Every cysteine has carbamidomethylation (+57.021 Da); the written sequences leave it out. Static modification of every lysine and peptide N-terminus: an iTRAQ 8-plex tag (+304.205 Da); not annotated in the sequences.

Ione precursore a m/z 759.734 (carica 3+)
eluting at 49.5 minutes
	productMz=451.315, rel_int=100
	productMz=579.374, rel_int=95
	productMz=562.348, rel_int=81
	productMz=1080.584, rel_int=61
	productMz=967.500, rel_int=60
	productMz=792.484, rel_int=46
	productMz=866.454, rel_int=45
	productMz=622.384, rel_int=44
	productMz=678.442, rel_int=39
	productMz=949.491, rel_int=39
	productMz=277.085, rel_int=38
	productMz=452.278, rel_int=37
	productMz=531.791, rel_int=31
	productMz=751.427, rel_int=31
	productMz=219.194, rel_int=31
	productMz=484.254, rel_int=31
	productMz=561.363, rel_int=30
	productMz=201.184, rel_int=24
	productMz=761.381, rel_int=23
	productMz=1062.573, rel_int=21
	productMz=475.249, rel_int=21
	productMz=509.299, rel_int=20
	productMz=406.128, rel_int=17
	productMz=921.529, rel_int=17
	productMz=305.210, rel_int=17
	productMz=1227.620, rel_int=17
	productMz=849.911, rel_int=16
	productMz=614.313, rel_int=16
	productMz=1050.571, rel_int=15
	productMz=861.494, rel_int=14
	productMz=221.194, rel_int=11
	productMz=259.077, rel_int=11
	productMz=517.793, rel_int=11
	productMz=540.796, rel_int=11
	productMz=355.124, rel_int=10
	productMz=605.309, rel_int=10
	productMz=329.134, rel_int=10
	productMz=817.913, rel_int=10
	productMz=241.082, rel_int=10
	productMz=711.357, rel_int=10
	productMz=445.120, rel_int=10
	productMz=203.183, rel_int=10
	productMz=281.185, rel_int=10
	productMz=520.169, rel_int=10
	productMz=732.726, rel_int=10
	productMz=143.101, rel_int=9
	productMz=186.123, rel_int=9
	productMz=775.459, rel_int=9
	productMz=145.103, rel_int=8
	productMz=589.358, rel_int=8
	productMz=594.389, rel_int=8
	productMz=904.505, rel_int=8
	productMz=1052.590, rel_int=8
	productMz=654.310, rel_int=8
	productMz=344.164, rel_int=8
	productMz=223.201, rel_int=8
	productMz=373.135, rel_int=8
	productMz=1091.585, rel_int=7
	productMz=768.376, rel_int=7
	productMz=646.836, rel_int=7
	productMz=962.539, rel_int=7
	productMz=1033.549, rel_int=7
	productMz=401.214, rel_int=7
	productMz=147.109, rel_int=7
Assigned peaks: internal M[Oxidation]E-H2O (259.08), internal M[Oxidation]E (277.09), cleaved tag (305.21), internal EEN-H2O (355.12), internal EEN (373.14), internal M[Oxidation]EE (406.13), y1 (451.32), b1 (452.28), b2 (509.30), internal M[Oxidation]EEN (520.17), y2-H2O (561.36), y2-NH3 (562.35), y2 (579.37), a3 (594.39), b3 (622.38), y8-H2O²⁺ (646.84), y3 (678.44), b4 (751.43), y4-NH3 (775.46), y4 (792.48), b5 (866.45), y5-NH3 (904.51), y5 (921.53), b6-H2O (949.49), b6 (967.50), y6-NH3 (1033.55), y6 (1050.57), a7 (1052.59), b7-H2O (1062.57), b7 (1080.58), b8 (1227.62)
ID: FGIEDTLM[Oxidation]EENVQK
Assignment confidence: 99%
Mods: oxidation on M8; Molecular formula: C85[13C]14H161N23[15N]2O33S; Explained intensity: 69%; Backbone bonds with an ion: 13 of 13; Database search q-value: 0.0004

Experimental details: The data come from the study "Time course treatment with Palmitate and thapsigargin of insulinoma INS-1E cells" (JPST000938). Sample organism: Rattus rattus. Enzyme: trypsin. Tandem mass spectra were obtained on LTQ Orbitrap Velos by means of HCD fragmentation.